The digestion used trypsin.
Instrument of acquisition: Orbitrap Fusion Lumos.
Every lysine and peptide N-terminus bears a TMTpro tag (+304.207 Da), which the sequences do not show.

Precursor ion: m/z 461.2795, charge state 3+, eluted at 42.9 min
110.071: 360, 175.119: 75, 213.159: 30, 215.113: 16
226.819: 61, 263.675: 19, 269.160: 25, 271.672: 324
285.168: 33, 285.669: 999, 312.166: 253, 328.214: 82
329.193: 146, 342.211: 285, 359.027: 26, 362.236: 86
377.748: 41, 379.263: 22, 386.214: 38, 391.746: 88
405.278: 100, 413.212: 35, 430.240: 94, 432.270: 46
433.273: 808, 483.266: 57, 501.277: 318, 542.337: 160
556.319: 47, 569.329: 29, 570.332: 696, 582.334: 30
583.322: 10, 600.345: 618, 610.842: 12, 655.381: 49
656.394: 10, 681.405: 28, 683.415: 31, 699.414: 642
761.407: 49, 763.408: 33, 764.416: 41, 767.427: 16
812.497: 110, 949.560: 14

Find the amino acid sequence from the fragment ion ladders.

In neutral form, the 3+ precursor at m/z 461.2795 has a mass of 1380.817 Da.

In the y series, reading runs from the C-terminus and begins at water plus a proton (19.018):
y1 175.119: +156.101 = R
y3 329.193: +154.074 = maybe G + P; order not shown
y4 430.240: +101.047 = T
y5 501.277: +71.037 = A
y6 600.345: +99.068 = V
y7 699.414: +99.069 = V
y8 812.497: +113.083 = L/I
y9 949.560: +137.063 = H
Step from the final y ion to the whole peptide (MH+): 432.26 = maybe Q, or A + G, after taking off the terminal +304.21; order not shown

b series, N-terminal residue first, counted from a proton (1.007):
b1 362.236: +361.229 = G with the terminal +304.21
b2 433.273: +71.037 = A
b3 570.332: +137.059 = H
b4 683.415: +113.083 = L/I

What the steps support is GAHLVVAT[gap 154.074]R; they leave the rest open. Mass does not tell L from I, so L stands for either.

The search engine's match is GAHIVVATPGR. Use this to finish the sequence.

- PG: calculated 154.074, observed 154.074
The peptide's calculated mass is 1380.816 Da.

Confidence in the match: almost certain
Annotated peaks:
285.669 b3++
433.273 b2
570.332 b3
699.414 y7
600.345 y6
110.071 imm H
501.277 y5
342.211 b4++
312.166 y3-NH3
542.337 a3
329.193 y3
812.497 y8
405.278 a2
430.240 y4
391.746 b5++
362.236 b1
175.119 y1
483.266 y5-H2O
432.270 b6-H2O++
413.212 y4-NH3
683.415 b4
213.159 internal IV
582.334 y6-H2O
681.405 y7-H2O
215.113 y2-NH3
949.560 y9
583.322 y6-NH3